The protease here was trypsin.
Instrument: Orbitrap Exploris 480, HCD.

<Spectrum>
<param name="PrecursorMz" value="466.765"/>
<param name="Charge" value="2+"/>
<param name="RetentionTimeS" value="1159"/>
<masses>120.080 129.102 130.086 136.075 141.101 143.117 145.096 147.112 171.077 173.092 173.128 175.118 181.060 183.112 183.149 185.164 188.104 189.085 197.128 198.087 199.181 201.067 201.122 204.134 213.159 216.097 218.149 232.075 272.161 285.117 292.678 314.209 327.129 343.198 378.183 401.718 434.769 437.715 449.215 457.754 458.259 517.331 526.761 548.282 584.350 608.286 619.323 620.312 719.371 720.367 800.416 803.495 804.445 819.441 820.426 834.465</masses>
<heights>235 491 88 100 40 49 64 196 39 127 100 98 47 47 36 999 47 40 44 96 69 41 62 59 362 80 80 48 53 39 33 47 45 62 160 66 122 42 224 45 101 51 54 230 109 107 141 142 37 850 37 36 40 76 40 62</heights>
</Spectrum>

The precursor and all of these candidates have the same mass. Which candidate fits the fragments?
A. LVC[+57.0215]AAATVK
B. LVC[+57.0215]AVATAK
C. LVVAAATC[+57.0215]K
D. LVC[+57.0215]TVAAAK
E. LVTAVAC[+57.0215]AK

The answer is E.

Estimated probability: 0.99
Interpreted peaks:
- 147.112: y1
- 218.149: y2
- 378.183: y3
- 449.215: y4
- 548.282: y5
- 619.323: y6
- 720.367: y7
- 819.441: y8
- 213.159: b2
- 314.209: b3
- 129.102: y1-18
- 130.086: y1-17
- 201.122: y2-17
- 185.164: a2
- 457.754: parent-18^2
- 458.259: parent-17^2
- 145.096: internal TA-28
- 173.092: internal TA
- 232.075: internal AC[+57.0215]
- 272.161: internal VTA
- 343.198: internal TAVA